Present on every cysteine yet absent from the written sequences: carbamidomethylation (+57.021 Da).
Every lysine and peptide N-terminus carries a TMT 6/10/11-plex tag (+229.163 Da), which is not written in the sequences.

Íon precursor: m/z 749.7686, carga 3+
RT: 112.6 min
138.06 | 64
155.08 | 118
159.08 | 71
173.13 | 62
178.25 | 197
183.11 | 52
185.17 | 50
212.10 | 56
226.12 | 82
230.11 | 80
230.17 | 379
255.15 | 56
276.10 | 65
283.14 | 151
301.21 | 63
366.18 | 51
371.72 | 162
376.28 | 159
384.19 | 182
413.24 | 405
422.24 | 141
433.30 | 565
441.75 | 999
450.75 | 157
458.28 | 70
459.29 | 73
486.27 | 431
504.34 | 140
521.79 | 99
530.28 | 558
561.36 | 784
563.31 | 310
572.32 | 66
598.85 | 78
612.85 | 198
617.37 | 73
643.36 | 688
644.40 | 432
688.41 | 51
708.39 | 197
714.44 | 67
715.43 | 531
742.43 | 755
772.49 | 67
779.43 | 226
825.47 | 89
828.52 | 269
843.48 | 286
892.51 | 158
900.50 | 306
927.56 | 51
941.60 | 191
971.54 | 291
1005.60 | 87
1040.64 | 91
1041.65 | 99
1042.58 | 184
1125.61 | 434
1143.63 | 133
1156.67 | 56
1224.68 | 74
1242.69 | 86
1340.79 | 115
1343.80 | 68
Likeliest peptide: AGGDIVTGAATVILAM[Oxidation]GAGK - 99%
Elemental formula: C92[13C]8H173N23[15N]2O30S
Monoisotopic mass: 2246.2710 Da
Precursor error: +5.8 ppm
Explained intensity: 63%
Backbone bonds with an ion: 17 of 19
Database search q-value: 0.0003
Protein's organism: Desulfitobacterium hafniense
Neutral mass: 2246.284 Da
Peptide ends: one end was not made by the enzyme
Order taken from the database: G2-D4
Peak labels:
138.06 | 64 (unknown)
155.08 | 118 (unknown)
159.08 | 71 (int. TG)
173.13 | 62 (unknown)
178.25 | 197 (unknown)
183.11 | 52 (unknown)
185.17 | 50 (unknown)
212.10 | 56 (int. TGA-H2O)
226.12 | 82 (unknown)
230.11 | 80 (int. TGA)
230.17 | 379 (tag ion)
255.15 | 56 (unknown)
276.10 | 65 (int. AM[Oxidation]G)
283.14 | 151 (unknown)
301.21 | 63 (b1)
366.18 | 51 (unknown)
371.72 | 162 (unknown)
376.28 | 159 (y1)
384.19 | 182 (unknown)
413.24 | 405 (unknown)
422.24 | 141 (unknown)
433.30 | 565 (y2)
441.75 | 999 (unknown)
450.75 | 157 (unknown)
458.28 | 70 (unknown)
459.29 | 73 (unknown)
486.27 | 431 (unknown)
504.34 | 140 (y3)
521.79 | 99 (unknown)
530.28 | 558 (b4)
561.36 | 784 (y4)
563.31 | 310 (unknown)
572.32 | 66 (unknown)
598.85 | 78 (unknown)
612.85 | 198 (unknown)
617.37 | 73 (unknown)
643.36 | 688 (b5)
644.40 | 432 (y5-CH4SO)
688.41 | 51 (unknown)
708.39 | 197 (y5)
714.44 | 67 (a6)
715.43 | 531 (y6-CH4SO)
742.43 | 755 (b6)
772.49 | 67 (unknown)
779.43 | 226 (y6)
825.47 | 89 (b7-H2O)
828.52 | 269 (y7-CH4SO)
843.48 | 286 (b7)
892.51 | 158 (y7)
900.50 | 306 (b8)
927.56 | 51 (unknown)
941.60 | 191 (y8-CH4SO)
971.54 | 291 (b9)
1005.60 | 87 (y8)
1040.64 | 91 (unknown)
1041.65 | 99 (unknown)
1042.58 | 184 (b10)
1125.61 | 434 (b11-H2O)
1143.63 | 133 (b11)
1156.67 | 56 (unknown)
1224.68 | 74 (b12-H2O)
1242.69 | 86 (b12)
1340.79 | 115 (unknown)
1343.80 | 68 (unknown)

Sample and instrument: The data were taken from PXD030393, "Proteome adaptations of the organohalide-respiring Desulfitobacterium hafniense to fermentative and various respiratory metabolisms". Derived from Desulfitobacterium hafniense DCB-2. Experimental condition: strain: DCB-2; material: cells; extract: OFF-Gel peptide fraction; fraction: 05. The proteins were cleaved with trypsin. MS/MS on Orbitrap Fusion Lumos, fragmentation by HCD.